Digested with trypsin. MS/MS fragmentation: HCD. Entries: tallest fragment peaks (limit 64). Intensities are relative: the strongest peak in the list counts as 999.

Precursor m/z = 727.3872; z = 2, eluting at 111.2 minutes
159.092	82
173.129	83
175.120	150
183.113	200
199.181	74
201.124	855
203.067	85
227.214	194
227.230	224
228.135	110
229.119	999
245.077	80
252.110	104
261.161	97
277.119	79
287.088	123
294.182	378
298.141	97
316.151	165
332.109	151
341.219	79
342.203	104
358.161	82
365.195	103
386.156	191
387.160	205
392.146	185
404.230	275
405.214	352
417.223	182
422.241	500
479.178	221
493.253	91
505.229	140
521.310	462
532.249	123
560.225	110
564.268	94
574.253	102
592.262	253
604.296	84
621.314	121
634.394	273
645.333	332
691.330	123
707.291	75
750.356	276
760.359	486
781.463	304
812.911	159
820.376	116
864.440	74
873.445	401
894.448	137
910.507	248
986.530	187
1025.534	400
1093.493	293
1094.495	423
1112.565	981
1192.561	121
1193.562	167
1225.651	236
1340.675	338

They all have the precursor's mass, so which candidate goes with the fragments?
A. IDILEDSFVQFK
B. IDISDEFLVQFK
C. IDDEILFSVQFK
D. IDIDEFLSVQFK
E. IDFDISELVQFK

B (IDISDEFLVQFK).

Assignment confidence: 0.99
Annotated peaks: 201.124 (a2), 203.067 (int. SD), 228.135 (int. VQ), 229.119 (b2), 245.077 (int. DE), 261.161 (int. FL), 277.119 (int. EF), 294.182 (y2), 298.141 (int. DIS-H2O), 316.151 (int. DIS), 332.109 (int. SDE), 341.219 (int. LVQ), 342.203 (b3), 392.146 (int. DEF), 404.230 (y3-H2O), 405.214 (y3-NH3), 422.241 (y3), 479.178 (int. SDEF), 505.229 (int. DEFL), 521.310 (y4), 634.394 (y5), 781.463 (y6), 820.376 (b7), 910.507 (y7), 1025.534 (y8), 1112.565 (y9), 1225.651 (y10), 1340.675 (y11)